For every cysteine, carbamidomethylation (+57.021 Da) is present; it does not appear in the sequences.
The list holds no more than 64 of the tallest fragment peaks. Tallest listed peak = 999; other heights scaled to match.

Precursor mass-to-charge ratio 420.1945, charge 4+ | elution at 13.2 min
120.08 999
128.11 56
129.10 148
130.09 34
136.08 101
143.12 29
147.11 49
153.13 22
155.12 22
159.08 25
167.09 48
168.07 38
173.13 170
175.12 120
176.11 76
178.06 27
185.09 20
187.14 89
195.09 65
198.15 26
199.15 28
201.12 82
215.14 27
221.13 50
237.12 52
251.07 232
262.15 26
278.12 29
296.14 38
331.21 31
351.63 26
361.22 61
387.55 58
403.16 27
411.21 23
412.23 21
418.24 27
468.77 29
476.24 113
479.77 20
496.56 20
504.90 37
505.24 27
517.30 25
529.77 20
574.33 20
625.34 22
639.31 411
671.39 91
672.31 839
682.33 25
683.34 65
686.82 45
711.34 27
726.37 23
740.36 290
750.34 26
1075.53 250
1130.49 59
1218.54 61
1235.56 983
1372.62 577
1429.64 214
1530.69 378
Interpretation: FTGHCSCR[Deamidated]PGVSGVR
Estimated probability: 30%
Other candidates: nothing close
Matched peaks: immonium F at 120.08, y11 at 1235.56, y12 at 1372.62, y14 at 1530.69, y10 at 1075.53, y13 at 1429.64, y1 at 175.12, y7 at 671.39, internal GH at 195.09, y11-NH3 at 1218.54, a2 at 221.13, internal GH-CO at 167.09, y12++ at 686.82, internal TGH at 296.14, y3 at 331.21, internal TGH-H2O at 278.12, y4 at 418.24, internal TG at 159.08, y6 at 574.33

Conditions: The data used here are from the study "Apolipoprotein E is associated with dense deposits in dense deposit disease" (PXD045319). Sample organism: Homo sapiens. Experimental condition: material: laser-microdissected glomeruli (FFPE kidney biopsy). Peptides were produced with trypsin as the protease.